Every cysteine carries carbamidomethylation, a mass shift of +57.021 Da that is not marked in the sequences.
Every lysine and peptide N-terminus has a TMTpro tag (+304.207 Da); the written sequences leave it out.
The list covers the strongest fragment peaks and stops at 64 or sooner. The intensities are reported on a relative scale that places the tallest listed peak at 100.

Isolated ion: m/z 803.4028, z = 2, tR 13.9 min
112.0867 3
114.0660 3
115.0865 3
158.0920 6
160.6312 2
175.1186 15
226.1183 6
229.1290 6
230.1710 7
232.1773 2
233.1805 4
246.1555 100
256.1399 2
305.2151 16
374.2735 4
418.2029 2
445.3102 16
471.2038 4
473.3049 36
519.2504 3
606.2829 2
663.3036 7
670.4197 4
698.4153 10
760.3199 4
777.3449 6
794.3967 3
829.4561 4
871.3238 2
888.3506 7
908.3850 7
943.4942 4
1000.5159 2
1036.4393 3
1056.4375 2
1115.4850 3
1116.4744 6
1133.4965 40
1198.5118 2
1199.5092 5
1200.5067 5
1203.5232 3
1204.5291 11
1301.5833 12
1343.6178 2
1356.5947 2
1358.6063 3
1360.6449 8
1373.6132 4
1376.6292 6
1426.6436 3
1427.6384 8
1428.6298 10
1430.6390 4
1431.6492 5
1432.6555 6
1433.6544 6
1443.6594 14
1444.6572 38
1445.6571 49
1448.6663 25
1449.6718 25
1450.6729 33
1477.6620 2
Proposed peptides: {"PAPQMNGSTGDAR": 0.99}
Precursor mass error: +0.6 ppm; Bonds covered: 11 of 12; Protein match: Constitutive coactivator of PPAR-gamma-like protein 1 (FAM120A, Q9NZB2); Protein's organism: Homo sapiens; Neutral mass: 1604.791 Da; Residues the ladder does not order: G10-D11
Assigned peaks: {"112.0867": "immonium R-17", "158.0920": "y1-17", "175.1186": "y1", "226.1183": "int(PQ)", "229.1290": "y2-17", "246.1555": "y2", "305.2151": "tag ion", "374.2735": "a1", "418.2029": "y4", "445.3102": "a2", "471.2038": "int(PQMN)", "473.3049": "b2", "519.2504": "y5", "606.2829": "y6", "663.3036": "y7", "670.4197": "a4", "698.4153": "b4", "760.3199": "y8-17", "777.3449": "y8", "794.3967": "precursor-18^2+", "829.4561": "b5", "908.3850": "y9", "943.4942": "b6", "1000.5159": "b7", "1036.4393": "y10", "1115.4850": "y11-18", "1116.4744": "y11-17", "1133.4965": "y11", "1204.5291": "y12", "1343.6178": "b11-17", "1360.6449": "b11"}

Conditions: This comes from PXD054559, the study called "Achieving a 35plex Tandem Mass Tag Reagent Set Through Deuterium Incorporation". Organism: Homo sapiens. Peptides were produced with trypsin as the protease. Fragmentation by HCD.